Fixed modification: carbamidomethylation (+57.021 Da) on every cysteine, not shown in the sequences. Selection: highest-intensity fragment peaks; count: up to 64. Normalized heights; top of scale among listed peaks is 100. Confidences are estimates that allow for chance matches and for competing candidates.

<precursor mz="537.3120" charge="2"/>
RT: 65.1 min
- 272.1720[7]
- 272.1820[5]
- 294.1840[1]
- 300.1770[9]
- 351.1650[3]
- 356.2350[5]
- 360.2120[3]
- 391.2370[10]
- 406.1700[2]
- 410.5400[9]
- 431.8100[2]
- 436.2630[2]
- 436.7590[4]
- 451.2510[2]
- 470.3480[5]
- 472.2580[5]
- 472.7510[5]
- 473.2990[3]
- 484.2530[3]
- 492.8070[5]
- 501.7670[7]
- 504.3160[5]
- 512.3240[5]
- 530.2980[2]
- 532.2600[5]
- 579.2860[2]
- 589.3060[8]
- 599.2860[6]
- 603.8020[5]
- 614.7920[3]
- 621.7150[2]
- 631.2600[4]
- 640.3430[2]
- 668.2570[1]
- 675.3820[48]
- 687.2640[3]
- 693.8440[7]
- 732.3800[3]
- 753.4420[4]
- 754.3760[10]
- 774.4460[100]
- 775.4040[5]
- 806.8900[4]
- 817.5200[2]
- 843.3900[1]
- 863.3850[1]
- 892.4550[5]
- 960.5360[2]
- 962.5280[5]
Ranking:
1) LWVGNLPFK - 99%
Mods: none; Chemical formula: C54H80N12O11; Precursor error: +2.3 ppm; Bond coverage: 6 of 8; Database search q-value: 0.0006; Protein match: Uncharacterized protein (CHLRE_02g079400v5, A8IAJ4); Position in protein: 50-58; Observed mass: 1072.609 Da; Residues the ladder does not order: G4-N5, F8-K9
Fragment matches:
y2 294.1840
y3 391.2370
y4 504.3160
y6 675.3820
y7 774.4460
y8 960.5360
y8-NH3^2 472.2580
a2 272.1720

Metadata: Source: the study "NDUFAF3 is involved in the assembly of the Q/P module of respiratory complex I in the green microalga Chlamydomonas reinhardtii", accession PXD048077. Sample origin: Chlamydomonas reinhardtii. The sample: material: purified mitochondria; extract: immunoprecipitation eluate. The proteins had been digested by trypsin. These spectra were measured on Q Exactive.